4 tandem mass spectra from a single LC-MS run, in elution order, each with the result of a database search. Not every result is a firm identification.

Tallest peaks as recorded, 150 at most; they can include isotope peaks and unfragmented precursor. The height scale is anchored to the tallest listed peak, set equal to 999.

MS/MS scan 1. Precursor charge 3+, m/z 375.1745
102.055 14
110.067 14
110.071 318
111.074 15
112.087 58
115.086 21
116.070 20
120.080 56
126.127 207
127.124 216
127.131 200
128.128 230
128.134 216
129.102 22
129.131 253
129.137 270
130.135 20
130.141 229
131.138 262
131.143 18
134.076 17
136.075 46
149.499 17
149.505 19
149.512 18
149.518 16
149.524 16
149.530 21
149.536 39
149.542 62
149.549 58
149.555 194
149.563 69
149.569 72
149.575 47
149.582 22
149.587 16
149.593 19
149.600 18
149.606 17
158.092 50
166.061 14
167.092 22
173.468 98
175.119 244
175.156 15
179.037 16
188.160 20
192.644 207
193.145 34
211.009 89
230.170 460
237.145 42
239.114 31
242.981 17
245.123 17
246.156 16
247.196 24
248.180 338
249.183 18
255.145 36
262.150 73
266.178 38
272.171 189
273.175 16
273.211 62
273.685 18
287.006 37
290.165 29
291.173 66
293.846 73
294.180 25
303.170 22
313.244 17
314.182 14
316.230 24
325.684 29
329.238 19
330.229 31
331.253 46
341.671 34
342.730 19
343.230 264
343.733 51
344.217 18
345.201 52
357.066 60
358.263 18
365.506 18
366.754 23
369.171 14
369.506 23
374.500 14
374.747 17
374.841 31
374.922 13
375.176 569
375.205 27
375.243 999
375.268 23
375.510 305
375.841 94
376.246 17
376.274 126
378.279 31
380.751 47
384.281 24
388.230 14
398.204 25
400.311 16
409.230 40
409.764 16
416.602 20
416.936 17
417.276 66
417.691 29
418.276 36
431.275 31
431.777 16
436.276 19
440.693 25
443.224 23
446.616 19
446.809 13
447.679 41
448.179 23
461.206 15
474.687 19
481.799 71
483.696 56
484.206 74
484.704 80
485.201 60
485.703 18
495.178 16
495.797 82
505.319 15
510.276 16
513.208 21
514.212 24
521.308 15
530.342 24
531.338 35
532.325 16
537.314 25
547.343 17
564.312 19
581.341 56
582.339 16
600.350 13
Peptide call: no confident match
Precursor neutral mass: 1122.502 Da

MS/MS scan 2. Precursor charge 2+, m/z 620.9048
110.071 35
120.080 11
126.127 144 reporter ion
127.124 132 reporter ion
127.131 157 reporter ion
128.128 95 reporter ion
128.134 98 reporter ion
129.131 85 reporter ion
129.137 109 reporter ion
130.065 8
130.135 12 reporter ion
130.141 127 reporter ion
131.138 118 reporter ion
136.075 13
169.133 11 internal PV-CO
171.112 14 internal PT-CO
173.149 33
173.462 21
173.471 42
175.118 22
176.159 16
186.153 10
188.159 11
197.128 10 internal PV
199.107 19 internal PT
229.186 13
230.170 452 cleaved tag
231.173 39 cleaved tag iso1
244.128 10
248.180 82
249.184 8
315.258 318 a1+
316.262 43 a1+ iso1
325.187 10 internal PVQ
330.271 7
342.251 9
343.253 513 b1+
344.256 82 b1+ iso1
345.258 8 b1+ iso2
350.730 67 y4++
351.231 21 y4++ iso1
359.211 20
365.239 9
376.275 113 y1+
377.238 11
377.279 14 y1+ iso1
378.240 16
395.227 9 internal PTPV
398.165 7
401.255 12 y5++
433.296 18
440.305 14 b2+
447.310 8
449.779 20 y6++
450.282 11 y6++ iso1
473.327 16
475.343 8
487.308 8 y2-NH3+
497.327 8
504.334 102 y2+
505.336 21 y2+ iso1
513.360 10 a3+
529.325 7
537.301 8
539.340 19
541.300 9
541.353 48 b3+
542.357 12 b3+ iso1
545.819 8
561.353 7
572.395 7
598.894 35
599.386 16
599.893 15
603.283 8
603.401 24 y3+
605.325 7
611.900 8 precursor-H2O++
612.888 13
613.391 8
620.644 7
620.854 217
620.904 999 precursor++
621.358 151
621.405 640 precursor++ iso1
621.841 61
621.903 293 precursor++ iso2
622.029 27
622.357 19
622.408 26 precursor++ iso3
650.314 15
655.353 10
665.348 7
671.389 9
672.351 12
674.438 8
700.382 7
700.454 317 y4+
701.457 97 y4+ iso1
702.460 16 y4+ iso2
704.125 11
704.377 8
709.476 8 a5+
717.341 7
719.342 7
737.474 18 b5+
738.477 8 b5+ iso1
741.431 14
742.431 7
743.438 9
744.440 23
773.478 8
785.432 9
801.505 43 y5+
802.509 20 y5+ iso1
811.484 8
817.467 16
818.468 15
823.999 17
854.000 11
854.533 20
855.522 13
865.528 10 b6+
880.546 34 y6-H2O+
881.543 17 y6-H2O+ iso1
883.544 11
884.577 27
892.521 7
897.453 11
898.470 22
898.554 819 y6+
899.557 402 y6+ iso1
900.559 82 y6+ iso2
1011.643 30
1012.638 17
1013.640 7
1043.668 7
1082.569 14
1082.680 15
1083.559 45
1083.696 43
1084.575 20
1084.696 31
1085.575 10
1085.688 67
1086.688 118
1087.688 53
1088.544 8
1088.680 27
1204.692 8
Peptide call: [+229.1629]-IPTPVQK[+229.1629]
Estimated confidence: 0.90
Precursor neutral mass: 1239.795 Da
Stretches of unproven order: none

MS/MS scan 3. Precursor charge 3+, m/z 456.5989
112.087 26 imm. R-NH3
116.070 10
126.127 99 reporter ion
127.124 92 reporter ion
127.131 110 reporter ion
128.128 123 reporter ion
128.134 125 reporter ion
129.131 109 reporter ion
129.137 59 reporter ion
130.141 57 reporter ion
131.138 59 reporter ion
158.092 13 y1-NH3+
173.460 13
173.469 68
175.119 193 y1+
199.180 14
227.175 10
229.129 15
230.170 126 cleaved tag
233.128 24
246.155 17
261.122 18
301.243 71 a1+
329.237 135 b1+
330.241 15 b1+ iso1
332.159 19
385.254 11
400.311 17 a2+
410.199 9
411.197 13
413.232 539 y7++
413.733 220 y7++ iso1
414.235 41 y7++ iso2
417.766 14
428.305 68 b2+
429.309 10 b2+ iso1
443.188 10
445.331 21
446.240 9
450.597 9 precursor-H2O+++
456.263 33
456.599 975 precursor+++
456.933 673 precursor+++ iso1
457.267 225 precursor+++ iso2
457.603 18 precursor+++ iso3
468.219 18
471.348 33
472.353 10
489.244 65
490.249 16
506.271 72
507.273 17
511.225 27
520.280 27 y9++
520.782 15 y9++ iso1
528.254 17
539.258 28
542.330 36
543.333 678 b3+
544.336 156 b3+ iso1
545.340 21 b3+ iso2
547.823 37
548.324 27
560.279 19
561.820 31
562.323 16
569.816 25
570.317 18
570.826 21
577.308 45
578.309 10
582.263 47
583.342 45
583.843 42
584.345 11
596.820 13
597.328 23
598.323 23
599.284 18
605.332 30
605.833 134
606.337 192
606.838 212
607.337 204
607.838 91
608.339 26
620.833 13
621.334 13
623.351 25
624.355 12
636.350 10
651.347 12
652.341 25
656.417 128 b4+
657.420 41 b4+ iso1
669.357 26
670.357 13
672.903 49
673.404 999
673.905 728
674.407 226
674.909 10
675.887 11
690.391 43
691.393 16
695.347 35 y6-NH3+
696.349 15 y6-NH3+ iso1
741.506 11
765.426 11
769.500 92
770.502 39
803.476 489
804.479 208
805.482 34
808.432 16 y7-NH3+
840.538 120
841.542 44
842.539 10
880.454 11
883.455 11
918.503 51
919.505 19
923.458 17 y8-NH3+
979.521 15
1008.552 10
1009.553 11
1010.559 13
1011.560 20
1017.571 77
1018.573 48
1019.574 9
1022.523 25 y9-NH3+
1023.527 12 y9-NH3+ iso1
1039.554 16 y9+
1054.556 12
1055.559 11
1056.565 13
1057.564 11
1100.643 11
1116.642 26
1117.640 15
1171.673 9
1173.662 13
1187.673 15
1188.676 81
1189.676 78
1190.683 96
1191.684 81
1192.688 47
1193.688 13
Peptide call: [+229.1629]-VVDLEAHSIR
Estimated confidence: 0.40
Also possible: [+229.1629]-VVLDEAHSIR, 0.15
The peaks leave doubt about the order of one residue pair.
Precursor neutral mass: 1366.775 Da

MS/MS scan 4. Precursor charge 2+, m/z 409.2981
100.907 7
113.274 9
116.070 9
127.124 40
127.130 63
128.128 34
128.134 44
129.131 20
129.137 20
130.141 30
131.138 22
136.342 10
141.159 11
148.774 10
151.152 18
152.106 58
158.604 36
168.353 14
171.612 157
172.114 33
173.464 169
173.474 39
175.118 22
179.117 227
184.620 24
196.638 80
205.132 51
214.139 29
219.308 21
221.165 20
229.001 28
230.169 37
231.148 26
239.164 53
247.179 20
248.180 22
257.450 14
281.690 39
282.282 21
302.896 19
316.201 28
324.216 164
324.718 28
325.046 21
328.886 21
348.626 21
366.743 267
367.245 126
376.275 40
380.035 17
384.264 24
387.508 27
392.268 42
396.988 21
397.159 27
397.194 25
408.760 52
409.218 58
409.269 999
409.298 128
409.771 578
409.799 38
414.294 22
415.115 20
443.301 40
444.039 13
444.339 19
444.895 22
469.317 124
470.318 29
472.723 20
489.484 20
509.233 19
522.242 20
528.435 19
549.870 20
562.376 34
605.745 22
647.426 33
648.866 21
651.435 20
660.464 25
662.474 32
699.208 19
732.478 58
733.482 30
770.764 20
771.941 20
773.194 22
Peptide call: unknown
Precursor neutral mass: 816.582 Da

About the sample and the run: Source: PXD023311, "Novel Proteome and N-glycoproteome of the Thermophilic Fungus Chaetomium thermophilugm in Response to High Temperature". The sample under study is from Thermochaetoides thermophila. Experimental condition: strain: CGMCC 3.17990; material: mycelium; medium: CCM medium; time: 3 days growth; temperature: 30, 50 and 55 °C mixed in one TMT set; fraction: 5. Digestion enzyme: trypsin. Peptides were fragmented with HCD and the spectra were recorded on Q Exactive Plus.